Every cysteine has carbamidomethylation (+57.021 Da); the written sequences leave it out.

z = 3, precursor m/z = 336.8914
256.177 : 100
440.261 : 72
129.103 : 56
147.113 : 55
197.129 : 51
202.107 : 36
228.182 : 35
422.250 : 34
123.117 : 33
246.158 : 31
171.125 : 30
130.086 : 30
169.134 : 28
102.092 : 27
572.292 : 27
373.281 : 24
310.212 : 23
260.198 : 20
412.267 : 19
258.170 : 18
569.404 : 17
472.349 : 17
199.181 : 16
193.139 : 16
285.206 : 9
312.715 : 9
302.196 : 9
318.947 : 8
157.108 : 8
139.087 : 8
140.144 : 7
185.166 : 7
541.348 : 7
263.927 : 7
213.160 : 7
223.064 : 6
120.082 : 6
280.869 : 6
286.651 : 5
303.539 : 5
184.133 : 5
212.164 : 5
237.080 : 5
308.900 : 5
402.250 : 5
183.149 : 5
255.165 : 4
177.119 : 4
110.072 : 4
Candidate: RVPSPVLIK
Confidence: near certain, 99%
Could also be: none in contention
Mods: none
Molecular formula: C47H85N13O11
Error: +3.2 ppm
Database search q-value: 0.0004
Protein: RRP12-like protein (RRP12, Q5JTH9)
Organism: Homo sapiens
Observed mass: 1007.652 Da
Order taken from the database: R1-V2
Peak assignments:
256.177 : 100 (b2)
440.261 : 72 (b4)
129.103 : 56 (y1-18)
147.113 : 55 (y1)
197.129 : 51 (int(VP))
202.107 : 36 (?)
228.182 : 35 (a2)
422.250 : 34 (b4-18)
123.117 : 33 (?)
246.158 : 31 (?)
171.125 : 30 (?)
130.086 : 30 (y1-17)
169.134 : 28 (int(VP-28))
102.092 : 27 (?)
572.292 : 27 (?)
373.281 : 24 (y3)
310.212 : 23 (int(PVL))
260.198 : 20 (y2)
412.267 : 19 (a4)
258.170 : 18 (?)
569.404 : 17 (y5)
472.349 : 17 (y4)
199.181 : 16 (?)
193.139 : 16 (?)
285.206 : 9 (y5^2)
312.715 : 9 (?)
302.196 : 9 (?)
318.947 : 8 (?)
157.108 : 8 (?)
139.087 : 8 (?)
140.144 : 7 (?)
185.166 : 7 (int(VL-28))
541.348 : 7 (?)
263.927 : 7 (?)
213.160 : 7 (int(VL))
223.064 : 6 (?)
120.082 : 6 (?)
280.869 : 6 (?)
286.651 : 5 (?)
303.539 : 5 (?)
184.133 : 5 (?)
212.164 : 5 (?)
237.080 : 5 (?)
308.900 : 5 (?)
402.250 : 5 (?)
183.149 : 5 (?)
255.165 : 4 (?)
177.119 : 4 (b3^2)
110.072 : 4 (?)

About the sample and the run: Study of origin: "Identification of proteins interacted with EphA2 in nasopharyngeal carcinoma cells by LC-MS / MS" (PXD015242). Sample species: Homo sapiens. Conditions of this sample: strain: 5-8F nasopharyngeal carcinoma cell line; material: cell lysate; health: nasopharyngeal carcinoma; extract: anti-EphA2 co-immunoprecipitate, SDS-PAGE in-gel tryptic digest. The digest was prepared with trypsin. Spectra from Q Exactive, fragmentation method HCD.